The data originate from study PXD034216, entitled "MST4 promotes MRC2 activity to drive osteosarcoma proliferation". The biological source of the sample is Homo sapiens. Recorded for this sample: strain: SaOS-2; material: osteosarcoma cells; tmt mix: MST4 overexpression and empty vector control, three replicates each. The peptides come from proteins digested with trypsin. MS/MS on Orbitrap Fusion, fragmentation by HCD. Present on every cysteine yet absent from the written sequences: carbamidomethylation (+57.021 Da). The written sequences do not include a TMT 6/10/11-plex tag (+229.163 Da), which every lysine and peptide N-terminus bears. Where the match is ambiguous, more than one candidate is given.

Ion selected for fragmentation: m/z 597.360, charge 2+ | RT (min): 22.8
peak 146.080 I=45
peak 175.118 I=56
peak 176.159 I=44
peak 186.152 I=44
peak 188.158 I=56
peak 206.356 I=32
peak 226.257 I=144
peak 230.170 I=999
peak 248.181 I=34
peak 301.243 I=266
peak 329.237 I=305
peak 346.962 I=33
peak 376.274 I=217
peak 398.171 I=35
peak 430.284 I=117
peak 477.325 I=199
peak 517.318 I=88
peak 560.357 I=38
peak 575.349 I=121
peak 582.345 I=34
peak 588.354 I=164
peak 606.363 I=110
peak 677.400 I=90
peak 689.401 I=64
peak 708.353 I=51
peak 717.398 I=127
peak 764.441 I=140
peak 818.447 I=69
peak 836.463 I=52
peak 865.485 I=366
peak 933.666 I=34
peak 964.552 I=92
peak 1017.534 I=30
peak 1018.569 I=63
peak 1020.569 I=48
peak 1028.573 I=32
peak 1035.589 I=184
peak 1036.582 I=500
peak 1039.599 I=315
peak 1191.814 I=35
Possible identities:
- VTSAETK | 0.99
Formula: C46[13C]8H94N10[15N]2O17
Monoisotopic mass: 1192.7069 Da
Matched intensity: 61%
Bond coverage: 6 of 6
Ions assigned: {"230.170": "cleaved tag", "301.243": "a1", "329.237": "b1", "376.274": "y1", "430.284": "b2", "477.325": "y2", "517.318": "b3", "560.357": "a4", "588.354": "b4", "606.363": "y3", "677.400": "y4", "689.401": "a5", "717.398": "b5", "764.441": "y5", "818.447": "b6", "865.485": "y6"}